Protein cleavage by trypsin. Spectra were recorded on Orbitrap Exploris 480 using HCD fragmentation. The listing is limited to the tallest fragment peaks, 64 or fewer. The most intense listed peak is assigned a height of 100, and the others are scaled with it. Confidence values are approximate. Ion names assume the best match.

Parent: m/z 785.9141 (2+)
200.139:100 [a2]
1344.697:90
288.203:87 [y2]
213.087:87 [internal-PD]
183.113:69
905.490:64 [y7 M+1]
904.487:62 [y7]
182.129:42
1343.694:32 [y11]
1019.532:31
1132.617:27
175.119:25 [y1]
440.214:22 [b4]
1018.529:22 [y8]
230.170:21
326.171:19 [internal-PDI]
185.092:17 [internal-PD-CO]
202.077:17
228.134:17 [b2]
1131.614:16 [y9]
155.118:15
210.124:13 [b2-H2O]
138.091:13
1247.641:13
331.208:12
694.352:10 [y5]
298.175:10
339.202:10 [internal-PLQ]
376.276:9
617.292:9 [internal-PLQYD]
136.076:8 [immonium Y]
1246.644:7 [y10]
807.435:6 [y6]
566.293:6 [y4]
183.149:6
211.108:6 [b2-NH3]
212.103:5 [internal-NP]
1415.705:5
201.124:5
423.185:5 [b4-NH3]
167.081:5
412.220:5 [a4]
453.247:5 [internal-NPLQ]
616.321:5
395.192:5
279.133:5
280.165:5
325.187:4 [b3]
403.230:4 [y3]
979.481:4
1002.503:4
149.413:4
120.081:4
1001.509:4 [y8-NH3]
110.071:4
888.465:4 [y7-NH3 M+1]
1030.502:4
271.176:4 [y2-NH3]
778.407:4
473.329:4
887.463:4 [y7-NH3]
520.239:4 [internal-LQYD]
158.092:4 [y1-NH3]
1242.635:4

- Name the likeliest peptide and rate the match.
  QVPDINPLQYDIR
How sure: secure, 99%

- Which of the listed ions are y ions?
  y1, y2, y3, y4, y5, y6, y7, y8, y9, y10 and y11.

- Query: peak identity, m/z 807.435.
  mz=807.435; ion=y6; description=the last 6 residues (LQYDIR), charge 1+